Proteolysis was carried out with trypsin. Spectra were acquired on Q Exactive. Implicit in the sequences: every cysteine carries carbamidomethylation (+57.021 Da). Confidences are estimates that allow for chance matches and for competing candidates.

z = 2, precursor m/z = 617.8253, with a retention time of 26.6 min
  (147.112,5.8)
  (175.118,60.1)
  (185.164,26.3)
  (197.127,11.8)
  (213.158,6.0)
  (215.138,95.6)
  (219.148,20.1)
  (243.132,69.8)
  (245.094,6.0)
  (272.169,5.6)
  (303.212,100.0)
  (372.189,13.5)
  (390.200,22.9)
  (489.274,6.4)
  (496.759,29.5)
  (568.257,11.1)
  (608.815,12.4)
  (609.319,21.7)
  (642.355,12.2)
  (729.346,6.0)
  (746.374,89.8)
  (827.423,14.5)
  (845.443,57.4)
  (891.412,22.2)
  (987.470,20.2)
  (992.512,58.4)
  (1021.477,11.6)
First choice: ELFVQEADKR
Confidence in the match: very strong, 99%
Modified residues: none | Theoretical neutral mass: 1233.6354 Da | Cleavages seen: 5 of 9 | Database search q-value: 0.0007 | Residues the ladder does not order: E1-L2, V4-E6, A7-D8
Fragment ions:
  303.212 y2
  215.138 a2
  746.374 b6
  243.132 b2
  175.118 y1
  992.512 y8
  845.443 y7
  496.759 y8++
  390.200 b3
  372.189 b3-H2O
  608.815 p-H2O++
  729.346 b6-NH3